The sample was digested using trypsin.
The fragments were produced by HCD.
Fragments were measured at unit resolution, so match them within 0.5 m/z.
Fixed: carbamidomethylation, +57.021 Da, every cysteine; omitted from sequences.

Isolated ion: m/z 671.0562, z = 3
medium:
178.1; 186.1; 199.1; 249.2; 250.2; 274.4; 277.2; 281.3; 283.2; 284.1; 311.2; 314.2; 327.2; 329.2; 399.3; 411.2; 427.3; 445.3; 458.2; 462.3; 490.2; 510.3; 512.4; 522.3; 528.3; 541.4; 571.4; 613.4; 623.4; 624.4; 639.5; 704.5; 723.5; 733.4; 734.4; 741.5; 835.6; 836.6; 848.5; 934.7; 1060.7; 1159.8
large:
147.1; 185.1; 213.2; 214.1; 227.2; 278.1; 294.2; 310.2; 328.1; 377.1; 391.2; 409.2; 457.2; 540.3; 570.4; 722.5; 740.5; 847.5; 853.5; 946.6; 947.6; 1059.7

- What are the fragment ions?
  m/z 147.1: y1 +K
m/z 294.2: y2 +F
m/z 457.2: y3 +Y
m/z 570.4: y4 +I
m/z 733.4: y5 +Y
m/z 847.5: y6 +N
m/z 946.6: y7 +V
m/z 1059.7: y8 +L
m/z 213.2: b2 +VL
m/z 314.2: b3 +T
m/z 411.2: b4 +P
m/z 540.3: b5 +E
m/z 740.5: b7 +TV
m/z 853.5: b8 +L
m/z 427.3: b8^2
m/z 522.3: b5-H2O
m/z 623.4: b6-H2O
m/z 722.5: b7-H2O
m/z 185.1: a2
m/z 512.4: a5
m/z 613.4: a6
m/z 458.2: y3 13C
m/z 541.4: b5 13C
m/z 723.5: b7-H2O 13C
m/z 741.5: b7 13C
m/z 848.5: y6 13C
m/z 947.6: y7 13C
m/z 1060.7: y8 13C

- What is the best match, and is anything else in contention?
  1) VLTPETVLVLVNYIYFK - 99%

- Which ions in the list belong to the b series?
  b2, b3, b4, b5, b7 and b8.

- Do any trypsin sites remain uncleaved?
  No, none.

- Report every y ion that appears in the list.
  y1, y2, y3, y4, y5, y6, y7 and y8.

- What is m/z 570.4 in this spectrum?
  m/z 570.4 = y4; the last 4 residues (IYFK), charge 1+.